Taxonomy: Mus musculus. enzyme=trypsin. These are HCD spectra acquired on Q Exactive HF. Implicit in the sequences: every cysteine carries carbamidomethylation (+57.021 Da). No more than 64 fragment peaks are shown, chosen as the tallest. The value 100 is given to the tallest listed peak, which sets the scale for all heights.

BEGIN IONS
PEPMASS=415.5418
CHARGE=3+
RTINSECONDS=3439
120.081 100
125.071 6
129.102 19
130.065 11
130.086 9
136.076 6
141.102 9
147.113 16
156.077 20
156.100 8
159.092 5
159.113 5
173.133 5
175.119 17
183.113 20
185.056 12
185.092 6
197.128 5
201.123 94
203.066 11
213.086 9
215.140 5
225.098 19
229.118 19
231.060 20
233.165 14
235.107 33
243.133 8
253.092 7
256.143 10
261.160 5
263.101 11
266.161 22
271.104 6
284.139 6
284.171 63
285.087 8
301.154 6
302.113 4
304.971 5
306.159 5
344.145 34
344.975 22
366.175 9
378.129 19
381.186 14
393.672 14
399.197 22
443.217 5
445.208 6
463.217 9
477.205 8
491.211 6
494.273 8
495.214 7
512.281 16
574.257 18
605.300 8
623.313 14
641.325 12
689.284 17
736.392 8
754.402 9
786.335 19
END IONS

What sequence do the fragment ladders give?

At charge 3+, a precursor m/z of 415.5418 gives a neutral mass of 1243.604 Da.

Reading from the C-terminal end, the y series starts at water plus a proton (19.018):
y1 147.113: +128.095 = K
y2 284.171: +137.058 = H
y3 399.197: +115.026 = a mass that would fit D
y4 512.281: +113.084 = L/I
y5 641.325: +129.044 = E
y6 754.402: +113.077 = L/I
Going from the last y ion to the whole peptide (MH+): 490.21 = an unresolved gap

Start at 1.007 (a proton) and follow the b series from the N-terminus:
b2 229.118: +228.111 = possibly D + L/I, or E + V, or M + P (order not shown)
b3 344.145: +115.027 = D
b4 491.211: +147.066 = F

Putting the steps together: <gap 228.111>DFLEL<gap 115.026>HK. This is not a full sequence. Any L could be I.

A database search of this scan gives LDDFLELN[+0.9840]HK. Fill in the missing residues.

Gap 228.111 -> LD (228.111)
Gap 115.026 -> N[+0.9840] (115.027)
The whole peptide comes to 1243.608 Da, against 1243.604 measured.

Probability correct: 99%
Annotated peaks:
m/z 120.08: imm F
m/z 129.10: y1-H2O
m/z 130.09: y1-NH3
m/z 147.11: y1
m/z 201.12: a2
m/z 203.07: DD-CO internal
m/z 215.14: LE-CO internal
m/z 225.10: N[+0.9840]H-CO internal
m/z 229.12: b2
m/z 231.06: DD internal
m/z 233.17: FL-CO internal
m/z 235.11: DF-CO internal
m/z 243.13: LE internal
m/z 253.09: N[+0.9840]H internal
m/z 261.16: FL internal
m/z 263.10: DF internal
m/z 266.16: y2-H2O
m/z 284.17: y2
m/z 344.15: b3
m/z 366.18: LN[+0.9840]H internal
m/z 378.13: DDF internal
m/z 381.19: y3-H2O
m/z 399.20: y3
m/z 463.22: a4
m/z 491.21: b4
m/z 494.27: y4-H2O
m/z 495.21: ELN[+0.9840]H internal
m/z 512.28: y4
m/z 623.31: y5-H2O
m/z 641.33: y5
m/z 736.39: y6-H2O
m/z 754.40: y6